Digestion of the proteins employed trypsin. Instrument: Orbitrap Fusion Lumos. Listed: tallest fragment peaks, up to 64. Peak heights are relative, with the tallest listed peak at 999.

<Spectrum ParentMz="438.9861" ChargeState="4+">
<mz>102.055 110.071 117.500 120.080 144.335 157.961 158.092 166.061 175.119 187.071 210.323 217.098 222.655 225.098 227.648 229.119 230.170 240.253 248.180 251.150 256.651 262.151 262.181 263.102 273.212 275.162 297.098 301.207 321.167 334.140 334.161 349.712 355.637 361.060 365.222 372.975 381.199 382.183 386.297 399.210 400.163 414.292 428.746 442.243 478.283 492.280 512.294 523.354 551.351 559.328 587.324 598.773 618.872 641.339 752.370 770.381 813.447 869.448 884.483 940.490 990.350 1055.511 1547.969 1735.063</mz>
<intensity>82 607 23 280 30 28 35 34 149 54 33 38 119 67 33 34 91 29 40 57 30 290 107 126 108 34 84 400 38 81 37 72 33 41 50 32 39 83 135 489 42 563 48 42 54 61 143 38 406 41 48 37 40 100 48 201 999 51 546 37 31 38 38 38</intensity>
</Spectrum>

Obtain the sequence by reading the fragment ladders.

At charge 4+, a precursor m/z of 438.9861 gives a neutral mass of 1751.915 Da.

y ions read from the C-terminal end; the starting point is water plus a proton (19.018):
y1 175.119: +156.101 = R
y2 262.151: +87.032 = S
y3 399.210: +137.059 = H
y4 512.294: +113.084 = L/I
y5 641.339: +129.045 = E
y6 770.381: +129.042 = E
y7 869.448: +99.067 = V
y8 940.490: +71.042 = A
y9 1055.511: +115.021 = D
Mass difference, last y ion to MH+: 697.41 = a gap, left open

b ions: N-terminus first, starting mass one proton (1.007):
b1 301.207: +300.200 = A with the terminal +229.16
b2 414.292: +113.085 = L/I
b3 551.351: +137.059 = H
b5 813.447: +262.096 = a mass that would fit D + F, or M + M
b6 884.483: +71.036 = A

b 551.351 plus y 1055.511 differs from the neutral mass plus two protons by 147.07 = F

The match is the peptide (tmt)-ALHFDAVEEIHSR. Its calculated mass is 1751.916 Da. Telling L from I takes more than these masses.

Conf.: firm, 99%
Peaks accounted for: 813.447 = b5 | 110.071 = imm(H) | 414.292 = b2 | 884.483 = b6 | 399.210 = y3 | 551.351 = b3 | 301.207 = b1 | 262.151 = y2 | 120.080 = imm(F) | 770.381 = y6 | 175.119 = y1 | 512.294 = y4 | 386.297 = a2 | 263.102 = internal FD | 273.212 = a1 | 641.339 = y5 | 230.170 = cleaved tag | 382.183 = y3-NH3 | 102.055 = imm(E) | 334.140 = internal FDA | 349.712 = b4++ | 225.098 = internal HS | 492.280 = b7++ | 251.150 = internal LH | 187.071 = internal DA | 869.448 = y7 | 752.370 = y6-H2O | 400.163 = internal HFD | 381.199 = y3-H2O | 523.354 = a3 | 1055.511 = y9 | 940.490 = y8 | 158.092 = y1-NH3 | 229.119 = internal VE | 256.651 = y4++